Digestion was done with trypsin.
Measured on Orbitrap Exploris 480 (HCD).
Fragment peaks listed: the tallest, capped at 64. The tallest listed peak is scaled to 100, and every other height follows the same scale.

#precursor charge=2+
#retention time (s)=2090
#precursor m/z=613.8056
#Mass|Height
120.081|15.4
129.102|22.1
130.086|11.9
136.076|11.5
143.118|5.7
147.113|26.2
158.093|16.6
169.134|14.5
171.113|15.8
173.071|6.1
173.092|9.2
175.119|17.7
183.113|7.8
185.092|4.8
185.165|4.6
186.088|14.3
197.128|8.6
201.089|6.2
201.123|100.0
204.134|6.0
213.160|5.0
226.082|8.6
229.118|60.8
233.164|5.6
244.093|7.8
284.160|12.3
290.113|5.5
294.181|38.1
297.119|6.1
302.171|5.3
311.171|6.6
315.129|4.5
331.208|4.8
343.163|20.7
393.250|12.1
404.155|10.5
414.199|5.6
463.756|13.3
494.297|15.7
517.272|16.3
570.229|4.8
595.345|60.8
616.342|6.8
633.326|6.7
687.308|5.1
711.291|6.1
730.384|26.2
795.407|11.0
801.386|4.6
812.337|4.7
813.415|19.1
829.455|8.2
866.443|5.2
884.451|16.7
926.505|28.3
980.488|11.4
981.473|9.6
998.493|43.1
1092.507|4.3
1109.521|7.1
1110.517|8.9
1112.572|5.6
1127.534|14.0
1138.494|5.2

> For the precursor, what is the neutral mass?
Mass (neutral) 1225.597 Da, computed as (m/z − 1.00728) × 2.

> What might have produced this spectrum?
VENAW(+31.99)TTVFK
Conf.: probable
Other possibilities: -

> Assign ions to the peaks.
147.11 [y1], 294.18 [y2], 393.25 [y3], 494.30 [y4], 595.35 [y5], 813.42 [y6], 884.45 [y7], 998.49 [y8], 1127.53 [y9], 229.12 [b2], 343.16 [b3], 414.20 [b4], 129.10 [y1-H2O], 130.09 [y1-NH3], 795.41 [y6-H2O], 866.44 [y7-H2O], 980.49 [y8-H2O], 981.47 [y8-NH3], 1109.52 [y9-H2O], 1110.52 [y9-NH3], 201.12 [a2], 158.09 [internal NA-CO], 186.09 [internal NA], 226.08 [internal EN-H2O], 244.09 [internal EN], 284.16 [internal TTV-H2O], 290.11 [internal AW(+31.99)], 297.12 [internal ENA-H2O], 302.17 [internal TTV], 315.13 [internal ENA], 404.16 [internal NAW(+31.99)], 120.08 [Imm-F]